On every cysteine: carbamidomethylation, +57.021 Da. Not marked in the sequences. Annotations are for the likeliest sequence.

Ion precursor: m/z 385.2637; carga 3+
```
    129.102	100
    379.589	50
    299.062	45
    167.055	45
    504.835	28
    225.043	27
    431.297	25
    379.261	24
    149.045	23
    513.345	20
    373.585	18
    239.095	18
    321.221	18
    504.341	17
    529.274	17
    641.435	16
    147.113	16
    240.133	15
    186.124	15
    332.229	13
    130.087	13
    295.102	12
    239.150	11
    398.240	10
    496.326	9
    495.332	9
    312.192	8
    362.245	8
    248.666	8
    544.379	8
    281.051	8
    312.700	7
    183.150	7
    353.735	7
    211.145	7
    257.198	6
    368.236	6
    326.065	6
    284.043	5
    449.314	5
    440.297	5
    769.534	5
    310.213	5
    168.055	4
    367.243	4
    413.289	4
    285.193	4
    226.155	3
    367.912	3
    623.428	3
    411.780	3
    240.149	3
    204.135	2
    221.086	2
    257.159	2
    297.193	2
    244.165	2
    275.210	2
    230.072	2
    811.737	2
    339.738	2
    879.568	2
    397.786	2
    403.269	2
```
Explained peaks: 129.102 is y1-H2O; 379.589 is precursor-NH3^3; 504.835 is y9-NH3^2; 431.297 is y4; 379.261 is precursor-H2O^3; 513.345 is b4; 321.221 is y6^2; 504.341 is b9^2; 641.435 is y6; 147.113 is y1; 240.133 is b2-NH3; 186.124 is GK internal; 332.229 is y3; 130.087 is y1-NH3; 239.150 is b2-H2O; 496.326 is b4-NH3; 495.332 is b4-H2O; 362.245 is b6^2; 248.666 is b4-NH3^2; 544.379 is y5; 183.150 is PL-CO internal; 353.735 is b6-NH3^2; 211.145 is PL internal; 257.198 is y2-H2O; 368.236 is b3-NH3; 449.314 is y8^2; 440.297 is b8^2; 769.534 is y7; 310.213 is PLV internal; 367.243 is b3-H2O; 413.289 is y4-H2O; 285.193 is VGK internal; 226.155 is KP internal; 411.780 is b7^2; 257.159 is b2; 297.193 is b5-NH3^2; 275.210 is y2; 879.568 is b8; 403.269 is b7-NH3^2
Putative peptide: KQKKPLVGKK
Conf.: secure, 99%
Close rivals: nothing close
Molecular formula: C53H100N16O12
Monoisotopic mass: 1152.7707 Da
Protein: Large ribosomal subunit protein uL4 (RPL4, P36578)
Residues: 391-400
Protein's organism: Homo sapiens
Observed mass: 1152.769 Da

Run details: The sample material stems from Homo sapiens. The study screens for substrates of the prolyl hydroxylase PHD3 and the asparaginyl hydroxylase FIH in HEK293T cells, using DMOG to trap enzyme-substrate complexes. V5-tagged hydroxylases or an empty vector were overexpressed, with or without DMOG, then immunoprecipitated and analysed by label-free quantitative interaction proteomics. Sample details: strain: HEK293T; medium: DMEM with 10% fetal calf serum and 2 mM glutamine; method: Q Exactive, HCD, label-free. Digest: trypsin. These are HCD spectra.